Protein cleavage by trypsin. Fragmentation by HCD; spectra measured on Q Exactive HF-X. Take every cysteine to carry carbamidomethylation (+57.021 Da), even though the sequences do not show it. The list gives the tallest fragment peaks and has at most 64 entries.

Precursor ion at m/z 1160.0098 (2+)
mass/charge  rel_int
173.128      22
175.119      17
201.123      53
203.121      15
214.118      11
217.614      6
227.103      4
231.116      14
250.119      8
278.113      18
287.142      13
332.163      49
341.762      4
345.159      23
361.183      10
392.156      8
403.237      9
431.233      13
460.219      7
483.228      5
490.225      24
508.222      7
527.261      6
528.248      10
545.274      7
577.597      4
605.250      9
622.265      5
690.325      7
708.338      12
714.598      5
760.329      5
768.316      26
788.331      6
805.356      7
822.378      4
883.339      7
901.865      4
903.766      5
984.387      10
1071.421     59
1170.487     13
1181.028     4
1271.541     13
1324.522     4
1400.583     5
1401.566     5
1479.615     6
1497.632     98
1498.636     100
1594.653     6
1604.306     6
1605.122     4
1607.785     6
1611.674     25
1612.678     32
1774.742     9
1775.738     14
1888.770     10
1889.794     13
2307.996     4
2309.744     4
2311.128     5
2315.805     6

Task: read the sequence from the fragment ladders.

The precursor has m/z 1160.0098 and charge 2+, which gives a neutral mass of 2318.005 Da.

y series, read from the C-terminus, beginning at water plus a proton (19.018):
y1 175.119: +156.101 = R
y? 361.183: +186.064 = perhaps W, or A + D, or E + G (order unknown)
y? 490.225: +129.042 = E
y? 605.250: +115.025 = D
y? 768.316: +163.066 = Y
y? 883.339: +115.023 = D
y? 984.387: +101.048 = T
y? 1071.421: +87.034 = S
y? 1170.487: +99.066 = V
y? 1271.541: +101.054 = T
y? 1400.583: +129.042 = E
y? 1497.632: +97.049 = P
y? 1611.674: +114.042 = N
y? 1774.742: +163.068 = Y
y? 1888.770: +114.028 = N
Taking the last y ion from MH+ leaves 430.24 = a gap, left open

b-ion series, N-terminus onward, starting at 1.007 (a proton):
b2 201.123: +200.116 = perhaps L/I + S, or T + V (order unknown)
b3 332.163: +131.040 = M
b4 431.233: +99.070 = V
b5 545.274: +114.041 = N
b6 708.338: +163.064 = Y
b7 822.378: +114.040 = N

The steps fix (200.116 Da)MVNYNPETVSTDYDE(186.064 Da)R, where a mass stands for residues that they leave open.

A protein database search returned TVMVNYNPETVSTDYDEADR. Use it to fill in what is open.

- TV: calculated 200.116, observed 200.116
- AD: calculated 186.064, observed 186.064
The whole peptide comes to 2318.001 Da, against 2318.005 measured.

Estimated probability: 99%
Peak labels: {"173.13": "a2", "175.12": "y1", "201.12": "b2", "203.12": "internal VM-CO", "214.12": "internal VN", "227.10": "internal PE", "231.12": "internal VM", "250.12": "internal NY-CO", "278.11": "internal NY", "332.16": "b3", "345.16": "internal MVN", "361.18": "y3", "392.16": "internal NYN", "403.24": "a4", "431.23": "b4", "490.23": "y4", "508.22": "internal MVNY", "527.26": "b5-H2O", "528.25": "b5-NH3", "545.27": "b5", "605.25": "y5", "690.33": "b6-H2O", "708.34": "b6", "768.32": "y6", "805.36": "b7-NH3", "822.38": "b7", "883.34": "y7", "984.39": "y8", "1071.42": "y9", "1170.49": "y10", "1271.54": "y11", "1400.58": "y12", "1479.62": "y13-H2O", "1497.63": "y13", "1498.64": "y13 iso1", "1594.65": "y14-NH3", "1611.67": "y14", "1612.68": "y14 iso1", "1774.74": "y15", "1775.74": "y15 iso1", "1888.77": "y16"}